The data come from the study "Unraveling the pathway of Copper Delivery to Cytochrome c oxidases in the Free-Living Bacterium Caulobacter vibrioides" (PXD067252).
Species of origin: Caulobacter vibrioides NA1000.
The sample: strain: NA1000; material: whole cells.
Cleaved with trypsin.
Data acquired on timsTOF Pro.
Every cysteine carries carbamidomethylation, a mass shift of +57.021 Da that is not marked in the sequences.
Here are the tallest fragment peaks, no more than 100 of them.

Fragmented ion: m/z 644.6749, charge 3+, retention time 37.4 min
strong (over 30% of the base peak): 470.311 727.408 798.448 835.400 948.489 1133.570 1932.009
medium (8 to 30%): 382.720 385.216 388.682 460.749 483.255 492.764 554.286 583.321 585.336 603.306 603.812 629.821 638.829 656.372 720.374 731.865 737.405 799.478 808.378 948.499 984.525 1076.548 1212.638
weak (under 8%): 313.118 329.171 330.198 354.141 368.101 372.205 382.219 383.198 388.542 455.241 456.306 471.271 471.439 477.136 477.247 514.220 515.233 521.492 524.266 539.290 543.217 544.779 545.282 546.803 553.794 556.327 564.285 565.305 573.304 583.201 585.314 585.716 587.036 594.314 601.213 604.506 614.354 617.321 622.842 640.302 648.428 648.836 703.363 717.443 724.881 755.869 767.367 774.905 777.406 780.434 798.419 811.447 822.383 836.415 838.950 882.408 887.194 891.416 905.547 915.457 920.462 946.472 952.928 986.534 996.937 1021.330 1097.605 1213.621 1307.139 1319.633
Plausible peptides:
#1 RIDPTHDLWAAADPVVR (very high)
Elemental formula: C86H134N26O25
Precursor error: +0.8 ppm
Intensity explained: 59%
Backbone bonds with an ion: 10 of 16
Protein: 2-polyprenylphenol 6-hydroxylase accessory protein UbiB (ubiB, A0A0H3CCL8)
Position in protein: 414-430
Measured neutral mass: 1931.003 Da
Fragment assignments:
m/z 354.141: int(THD)
m/z 385.216: b3
m/z 470.311: y4
m/z 492.764: y9++
m/z 565.305: b5-H2O
m/z 583.321: b5
m/z 585.336: y5
m/z 603.306: b10++
m/z 603.812: b10++ isotope
m/z 629.821: b11-H2O++
m/z 638.829: b11++
m/z 656.372: y6
m/z 703.363: b6-NH3
m/z 720.374: b6
m/z 727.408: y7
m/z 731.865: b13++
m/z 780.434: y8-H2O
m/z 798.448: y8
m/z 835.400: b7
m/z 948.489: b8
m/z 984.525: y9
m/z 1097.605: y10
m/z 1212.638: y11
m/z 1932.009: parent